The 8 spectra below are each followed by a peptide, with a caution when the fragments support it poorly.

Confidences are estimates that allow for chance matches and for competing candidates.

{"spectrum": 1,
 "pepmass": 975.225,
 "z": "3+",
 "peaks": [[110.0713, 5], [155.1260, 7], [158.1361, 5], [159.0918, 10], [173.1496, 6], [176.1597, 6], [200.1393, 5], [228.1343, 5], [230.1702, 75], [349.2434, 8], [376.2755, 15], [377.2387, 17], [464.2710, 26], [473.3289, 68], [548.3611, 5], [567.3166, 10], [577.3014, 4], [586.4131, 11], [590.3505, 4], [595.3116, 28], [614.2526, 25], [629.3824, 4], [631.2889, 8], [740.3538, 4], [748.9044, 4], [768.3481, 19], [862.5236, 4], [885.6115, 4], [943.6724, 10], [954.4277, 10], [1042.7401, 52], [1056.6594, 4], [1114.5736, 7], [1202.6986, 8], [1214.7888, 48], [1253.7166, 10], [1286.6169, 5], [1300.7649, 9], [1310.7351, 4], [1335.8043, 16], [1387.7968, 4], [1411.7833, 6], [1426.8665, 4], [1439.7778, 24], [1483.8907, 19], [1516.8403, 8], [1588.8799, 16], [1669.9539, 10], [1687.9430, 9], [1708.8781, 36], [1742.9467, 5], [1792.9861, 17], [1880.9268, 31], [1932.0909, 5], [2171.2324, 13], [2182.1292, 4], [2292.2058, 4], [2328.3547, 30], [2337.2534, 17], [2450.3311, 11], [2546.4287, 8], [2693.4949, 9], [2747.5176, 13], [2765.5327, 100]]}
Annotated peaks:
376.2755,y1 +K[TMT6plex]
473.3289,y2 +P
586.4131,y3 +L
943.6724,y4 +K[TMT6plex]
1042.7401,y5 +V
1214.7888,y7 +GD
1426.8665,y9 +PD
1483.8907,y10 +G
1669.9539,y12 +GE
2328.3547,y16
2546.4287,y18 +SM
377.2387,b1 +[TMT6plex]-F
464.2710,b2 +S
595.3116,b3 +M
1253.7166,b7
1310.7351,b8 +G
1439.7778,b9 +E
748.9044,b10++ +G
1708.8781,b12 +PD
1880.9268,b14 +GD
2337.2534,b16 +VK[TMT6plex]
2450.3311,b17 +L
577.3014,b3-H2O
349.2434,a1
567.3166,a3
1411.7833,a9
629.3824,GDVK[TMT6plex] internal
230.1702,tag ion
Leading candidate: [TMT6plex]-FSMPGFK[TMT6plex]GEGPDGDVK[TMT6plex]LPK[TMT6plex] selected as M+1, 99%
Formula: C123[13C]16H220N26[15N]4O35S
Bonds covered: 13 of 18
Residues whose order the peaks leave open: P4-K7, P11-D12, G13-D14

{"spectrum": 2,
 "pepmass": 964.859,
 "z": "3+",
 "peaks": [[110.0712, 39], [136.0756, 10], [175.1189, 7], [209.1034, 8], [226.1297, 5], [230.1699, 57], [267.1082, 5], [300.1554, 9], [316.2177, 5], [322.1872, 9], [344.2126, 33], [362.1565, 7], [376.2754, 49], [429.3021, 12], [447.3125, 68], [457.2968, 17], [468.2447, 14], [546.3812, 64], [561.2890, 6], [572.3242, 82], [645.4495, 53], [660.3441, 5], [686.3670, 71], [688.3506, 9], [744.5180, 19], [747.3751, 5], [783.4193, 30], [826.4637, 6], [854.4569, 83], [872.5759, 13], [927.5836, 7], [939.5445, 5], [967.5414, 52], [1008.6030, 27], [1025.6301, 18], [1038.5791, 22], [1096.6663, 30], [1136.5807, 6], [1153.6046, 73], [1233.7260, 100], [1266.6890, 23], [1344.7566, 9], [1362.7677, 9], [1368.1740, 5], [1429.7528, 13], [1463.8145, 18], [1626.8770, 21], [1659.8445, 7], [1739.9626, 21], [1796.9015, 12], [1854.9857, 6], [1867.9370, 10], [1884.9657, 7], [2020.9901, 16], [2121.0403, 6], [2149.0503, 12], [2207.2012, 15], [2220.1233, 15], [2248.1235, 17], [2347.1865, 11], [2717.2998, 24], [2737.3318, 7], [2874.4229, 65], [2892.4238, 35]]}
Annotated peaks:
376.2754,y1 +K[TMT6plex]
447.3125,y2 +A
546.3812,y3 +V
645.4495,y4 +V
744.5180,y5 +V
872.5759,y6 +Q
1025.6301,y7 +H[Oxidation]
1096.6663,y8 +A
1233.7260,y9 +H
1362.7677,y10 +E
1463.8145,y11 +T
1626.8770,y12 +Y
1739.9626,y13 +I
1854.9857,y14 +D
2207.2012,y18
344.2126,b1 +[TMT6plex]-N
457.2968,b2 +I
572.3242,b3 +D
686.3670,b4 +N
783.4193,b5 +P
854.4569,b6 +A
967.5414,b7 +L
1038.5791,b8 +A
1153.6046,b9 +D
1266.6890,b10 +I
1429.7528,b11 +Y
1659.8445,b13 +TE
1796.9015,b14 +H
1867.9370,b15 +A
2020.9901,b16 +H[Oxidation]
2149.0503,b17 +Q
2248.1235,b18 +V
2347.1865,b19 +V
1008.6030,y7-NH3
1344.7566,y10-H2O
1136.5807,b9-NH3
316.2177,a1
429.3021,a2
826.4637,a6
939.5445,a7
2220.1233,a18
209.1034,HA internal
267.1082,EH internal
300.1554,LAD internal
362.1565,HAH[Oxidation] internal
468.2447,PALAD internal
110.0712,H immonium
136.0756,Y immonium
230.1699,tag ion
Leading candidate: [TMT6plex]-NIDNPALADIYTEHAH[Oxidation]QVVVAK[TMT6plex], 90%
Formula: C123[13C]8H208N32[15N]2O39
Bonds covered: 21 of 21
Residues whose order the peaks leave open: none

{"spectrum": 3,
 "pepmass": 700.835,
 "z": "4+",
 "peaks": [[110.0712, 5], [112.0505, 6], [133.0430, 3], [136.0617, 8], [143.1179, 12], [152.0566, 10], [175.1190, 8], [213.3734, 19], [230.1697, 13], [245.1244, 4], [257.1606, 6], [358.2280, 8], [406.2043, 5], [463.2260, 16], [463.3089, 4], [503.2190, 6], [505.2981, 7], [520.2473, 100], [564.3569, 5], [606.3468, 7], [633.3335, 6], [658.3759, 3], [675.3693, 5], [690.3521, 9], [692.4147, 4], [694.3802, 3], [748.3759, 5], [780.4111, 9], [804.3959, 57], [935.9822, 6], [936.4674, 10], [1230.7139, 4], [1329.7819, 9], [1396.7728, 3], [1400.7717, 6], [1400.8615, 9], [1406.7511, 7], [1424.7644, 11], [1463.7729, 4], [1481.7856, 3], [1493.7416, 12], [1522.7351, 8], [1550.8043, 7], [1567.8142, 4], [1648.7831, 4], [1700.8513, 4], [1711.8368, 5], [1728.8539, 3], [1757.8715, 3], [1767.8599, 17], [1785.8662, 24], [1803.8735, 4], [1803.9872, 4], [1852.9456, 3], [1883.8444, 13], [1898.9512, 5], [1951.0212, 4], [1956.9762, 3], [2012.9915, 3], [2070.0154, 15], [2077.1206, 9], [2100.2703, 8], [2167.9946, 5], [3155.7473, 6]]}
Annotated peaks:
175.1190,y1 +R
406.2043,y4 +GSS
463.2260,y5 +G
520.2473,y6 +G
633.3335,y7 +I
690.3521,y8 +G
804.3959,y10 +GG
358.2280,b1 +[TMT6plex]-Q
505.2981,b2 +F
606.3468,b3 +T
780.4111,b5 +SS
1522.7351,b9
1883.8444,b13
2167.9946,b17
245.1244,y2-NH3
503.2190,y6-NH3
675.3693,b4-H2O
936.4674,b7-H3PO4
1424.7644,b9-H3PO4
1481.7856,b10-H3PO4
1648.7831,b11-H2O
1728.8539,b12-H3PO4
1785.8662,b13-H3PO4
1898.9512,b14-H3PO4
2012.9915,b16-H3PO4
2070.0154,b17-H3PO4
133.0430,C(cam) immonium
230.1697,tag ion
Leading candidate: [TMT6plex]-QFTSSS[Phospho]SMK[TMT6plex]GSC[Carbamidomethyl]GIGGGIGGGSSR, 50% or [TMT6plex]-QFTSSSS[Phospho]MK[TMT6plex]GSC[Carbamidomethyl]GIGGGIGGGSSR, 45%
The doubt is over which residue is modified.

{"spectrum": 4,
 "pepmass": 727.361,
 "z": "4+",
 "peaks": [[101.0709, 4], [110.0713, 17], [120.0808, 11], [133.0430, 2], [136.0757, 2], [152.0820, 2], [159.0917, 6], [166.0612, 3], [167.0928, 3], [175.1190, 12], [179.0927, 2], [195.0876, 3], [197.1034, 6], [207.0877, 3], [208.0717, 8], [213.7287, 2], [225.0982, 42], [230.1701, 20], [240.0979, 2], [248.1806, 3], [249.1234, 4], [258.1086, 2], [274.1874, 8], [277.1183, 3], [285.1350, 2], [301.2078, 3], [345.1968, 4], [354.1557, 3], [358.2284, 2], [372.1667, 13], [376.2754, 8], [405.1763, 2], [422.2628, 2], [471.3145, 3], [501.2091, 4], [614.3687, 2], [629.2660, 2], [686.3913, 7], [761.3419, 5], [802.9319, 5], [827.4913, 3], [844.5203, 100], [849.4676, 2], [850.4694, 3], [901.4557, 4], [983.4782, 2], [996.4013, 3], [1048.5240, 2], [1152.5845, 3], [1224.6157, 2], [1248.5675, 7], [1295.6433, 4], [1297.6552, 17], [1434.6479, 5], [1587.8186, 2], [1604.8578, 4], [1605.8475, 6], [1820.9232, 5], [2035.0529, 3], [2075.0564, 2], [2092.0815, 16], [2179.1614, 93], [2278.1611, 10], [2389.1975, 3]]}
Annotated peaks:
175.1190,y1 +R
844.5203,y5
1604.8578,y11
802.9319,y11++
1820.9232,y13 +TD
2035.0529,y15 +TL
2092.0815,y16 +G
2278.1611,y17 +W
225.0982,b2 +SH
372.1667,b3 +F
501.2091,b4 +E
629.2660,b5 +Q
827.4913,y5-NH3
1587.8186,y11-NH3
2075.0564,y16-NH3
2389.1975,y18-NH3
207.0877,b2-H2O
354.1557,b3-H2O
197.1034,a2
240.0979,EQ-H2O internal
249.1234,FE-CO internal
258.1086,EQ internal
277.1183,FE internal
285.1350,HF internal
405.1763,FEQ internal
101.0709,Q immonium
110.0713,H immonium
120.0808,F immonium
133.0430,C(cam) immonium
159.0917,W immonium
230.1701,tag ion
1605.8475,y11 M+1
Leading candidate: SHFEQWGTLTDC[Carbamidomethyl]VVMRDPNTK[TMT6plex]R, 90%
Formula: C122[13C]4H197N36[15N]O38S2
Bonds covered: 10 of 21
Residues whose order the peaks leave open: S1-H2, T8-L9, T10-D11, C12-D17, P18-K21

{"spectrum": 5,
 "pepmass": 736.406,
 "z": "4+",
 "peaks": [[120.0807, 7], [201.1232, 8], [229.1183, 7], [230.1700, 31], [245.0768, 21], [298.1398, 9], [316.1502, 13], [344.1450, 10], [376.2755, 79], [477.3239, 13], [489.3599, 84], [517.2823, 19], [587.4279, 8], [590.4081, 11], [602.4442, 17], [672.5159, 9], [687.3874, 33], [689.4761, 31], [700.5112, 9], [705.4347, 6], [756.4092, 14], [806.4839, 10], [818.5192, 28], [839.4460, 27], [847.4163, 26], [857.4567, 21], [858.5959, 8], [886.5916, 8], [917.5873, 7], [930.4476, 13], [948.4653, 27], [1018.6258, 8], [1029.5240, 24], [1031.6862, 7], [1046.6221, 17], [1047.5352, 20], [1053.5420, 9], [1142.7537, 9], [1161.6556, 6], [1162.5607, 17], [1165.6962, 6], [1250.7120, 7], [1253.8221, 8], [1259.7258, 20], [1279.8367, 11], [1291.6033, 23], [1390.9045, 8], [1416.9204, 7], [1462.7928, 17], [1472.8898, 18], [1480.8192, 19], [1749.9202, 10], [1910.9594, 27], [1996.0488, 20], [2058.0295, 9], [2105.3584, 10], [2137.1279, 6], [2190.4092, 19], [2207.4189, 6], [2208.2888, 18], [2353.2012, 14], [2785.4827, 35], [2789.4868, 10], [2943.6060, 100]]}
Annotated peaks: -
Leading candidate: unidentified

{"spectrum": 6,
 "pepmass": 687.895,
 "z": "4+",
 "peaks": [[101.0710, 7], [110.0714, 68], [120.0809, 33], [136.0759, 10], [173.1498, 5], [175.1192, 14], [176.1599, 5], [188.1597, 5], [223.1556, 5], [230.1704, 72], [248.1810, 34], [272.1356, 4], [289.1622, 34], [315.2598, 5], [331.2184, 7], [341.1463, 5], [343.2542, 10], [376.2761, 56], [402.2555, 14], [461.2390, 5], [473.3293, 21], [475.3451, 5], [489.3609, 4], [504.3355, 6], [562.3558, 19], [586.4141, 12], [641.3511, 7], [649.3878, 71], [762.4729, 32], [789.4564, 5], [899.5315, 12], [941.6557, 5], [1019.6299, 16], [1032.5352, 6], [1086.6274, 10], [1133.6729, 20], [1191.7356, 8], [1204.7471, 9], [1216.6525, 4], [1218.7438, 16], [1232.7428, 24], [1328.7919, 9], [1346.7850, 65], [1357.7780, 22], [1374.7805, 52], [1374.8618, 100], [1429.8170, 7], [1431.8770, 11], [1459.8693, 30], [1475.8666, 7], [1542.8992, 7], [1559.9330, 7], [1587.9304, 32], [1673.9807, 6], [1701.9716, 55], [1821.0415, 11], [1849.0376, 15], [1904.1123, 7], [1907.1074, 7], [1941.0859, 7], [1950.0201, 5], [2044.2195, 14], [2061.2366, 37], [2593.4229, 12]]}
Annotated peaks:
376.2761,y1 +K[TMT6plex]
562.3558,y2 +W
649.3878,y3 +S
762.4729,y4 +I
899.5315,y5 +H
331.2184,b1 +[TMT6plex]-T
402.2555,b2 +A
1019.6299,b5 +PYK[TMT6plex]
1133.6729,b6 +N
1232.7428,b7 +V
1346.7850,b8 +N
1459.8693,b9 +I
1587.9304,b10 +Q
1701.9716,b11 +N
1849.0376,b12 +F
1204.7471,a7
1431.8770,a9
1559.9330,a10
1673.9807,a11
1821.0415,a12
101.0710,Q immonium
110.0714,H immonium
120.0809,F immonium
136.0759,Y immonium
230.1704,tag ion
Leading candidate: [TMT6plex]-TAPYK[TMT6plex]NVNIQNFHISWK[TMT6plex] selected as M+1, 99%
Formula: C120[13C]12H202N29[15N]3O31
Bonds covered: 14 of 16
Residues whose order the peaks leave open: P3-K5

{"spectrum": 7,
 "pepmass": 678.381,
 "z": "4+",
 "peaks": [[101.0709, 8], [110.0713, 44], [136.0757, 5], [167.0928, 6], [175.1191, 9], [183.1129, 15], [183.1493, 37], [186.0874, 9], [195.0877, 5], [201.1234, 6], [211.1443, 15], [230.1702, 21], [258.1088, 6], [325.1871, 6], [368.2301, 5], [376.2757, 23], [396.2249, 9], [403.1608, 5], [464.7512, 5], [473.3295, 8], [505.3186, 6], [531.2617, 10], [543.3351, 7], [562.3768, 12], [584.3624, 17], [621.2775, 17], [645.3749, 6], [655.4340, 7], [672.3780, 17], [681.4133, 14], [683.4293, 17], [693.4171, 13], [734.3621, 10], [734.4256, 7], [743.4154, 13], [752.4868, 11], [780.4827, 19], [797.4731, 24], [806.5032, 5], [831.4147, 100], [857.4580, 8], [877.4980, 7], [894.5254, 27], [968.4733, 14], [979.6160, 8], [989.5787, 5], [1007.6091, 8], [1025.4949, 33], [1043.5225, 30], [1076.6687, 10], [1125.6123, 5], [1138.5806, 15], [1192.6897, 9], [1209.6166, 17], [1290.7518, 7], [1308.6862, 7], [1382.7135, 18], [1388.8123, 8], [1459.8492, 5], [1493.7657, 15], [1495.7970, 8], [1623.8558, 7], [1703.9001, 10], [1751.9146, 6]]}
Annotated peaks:
175.1191,y1 +R
621.2775,y6
734.3621,y7 +L
831.4147,y8 +P
968.4733,y9 +H
1025.4949,y10 +G
1138.5806,y11 +L
1209.6166,y12 +A
1308.6862,y13 +V
1493.7657,y16 +GGA
1703.9001,y18 +PL
211.1443,b2 +LP
1007.6091,b7
183.1493,a2
979.6160,a7
167.0928,GH-CO internal
186.0874,GGA internal
195.0877,GH internal
325.1871,NPL internal
396.2249,PLGGA internal
584.3624,PEK[TMT6plex] internal
681.4133,PPEK[TMT6plex] internal
683.4293,PEK[TMT6plex]V internal
780.4827,PPEK[TMT6plex]V internal
797.4731,PEK[TMT6plex]VN internal
894.5254,PPEK[TMT6plex]VN internal
110.0713,H immonium
230.1702,tag ion
Leading candidate: LPPEK[TMT6plex]VNPLGGAVALGHPLGC[Carbamidomethyl]TGAR, 99%
Formula: C117[13C]4H201N34[15N]O33S
Bonds covered: 12 of 24
Residues whose order the peaks leave open: L1-P2, P3-N7, P8-L9, G10-A12, G20-A24

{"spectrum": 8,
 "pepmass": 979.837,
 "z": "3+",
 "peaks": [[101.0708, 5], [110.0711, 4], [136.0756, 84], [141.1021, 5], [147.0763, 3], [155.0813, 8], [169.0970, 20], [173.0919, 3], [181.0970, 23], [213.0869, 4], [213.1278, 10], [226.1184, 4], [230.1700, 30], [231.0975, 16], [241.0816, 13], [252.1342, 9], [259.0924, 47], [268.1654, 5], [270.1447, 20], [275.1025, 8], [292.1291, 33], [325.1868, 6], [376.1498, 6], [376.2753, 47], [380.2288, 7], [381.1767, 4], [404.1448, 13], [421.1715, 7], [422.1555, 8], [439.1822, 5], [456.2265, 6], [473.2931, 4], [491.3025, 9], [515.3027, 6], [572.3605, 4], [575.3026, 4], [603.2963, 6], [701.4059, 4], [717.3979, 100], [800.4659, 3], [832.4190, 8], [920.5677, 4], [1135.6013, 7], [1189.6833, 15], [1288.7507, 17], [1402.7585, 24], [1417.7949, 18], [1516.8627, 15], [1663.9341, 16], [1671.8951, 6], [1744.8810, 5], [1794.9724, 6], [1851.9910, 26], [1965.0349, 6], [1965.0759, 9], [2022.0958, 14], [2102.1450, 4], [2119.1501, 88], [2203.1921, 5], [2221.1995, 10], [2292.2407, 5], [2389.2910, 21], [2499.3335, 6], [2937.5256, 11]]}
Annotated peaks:
376.2753,y1 +K[TMT6plex]
491.3025,y2 +D
717.3979,y4 +PE
832.4190,y5 +D
1189.6833,y6 +K[TMT6plex]
1288.7507,y7 +V
1417.7949,y8 +E
1516.8627,y9 +V
1663.9341,y10 +F
1794.9724,y11 +M
1851.9910,y12 +G
1965.0759,y13 +L
2022.0958,y14 +G
2119.1501,y15 +P
259.0924,b2 +EE
422.1555,b3 +Y
473.2931,y2-H2O
2499.3335,y19-NH3
241.0816,b2-H2O
404.1448,b3-H2O
231.0975,a2
141.1021,PA-CO internal
155.0813,PG internal
169.0970,PA internal
173.0919,AT internal
213.0869,DP internal
226.1184,QP internal
252.1342,PAT-H2O internal
268.1654,PGL internal
270.1447,PAT internal
292.1291,YQ internal
325.1868,PGLG internal
421.1715,EYQ internal
456.2265,PGLGM internal
572.3605,VK[TMT6plex]D internal
603.2963,PGLGMF internal
701.4059,EVK[TMT6plex]D internal
101.0708,Q immonium
136.0756,Y immonium
230.1700,tag ion
Leading candidate: EEYQPATPGLGMFVEVK[TMT6plex]DPEDK[TMT6plex], 99%
Formula: C126[13C]8H207N27[15N]2O42S
Bonds covered: 16 of 21
Residues whose order the peaks leave open: Q4-T7, P19-E20

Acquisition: The biological source of the sample is Homo sapiens. The digesting enzyme was trypsin. What were the spectra measured on? Q Exactive HF-X. Where isotope peaks gave a fragment's charge, it was converted to its singly charged m/z.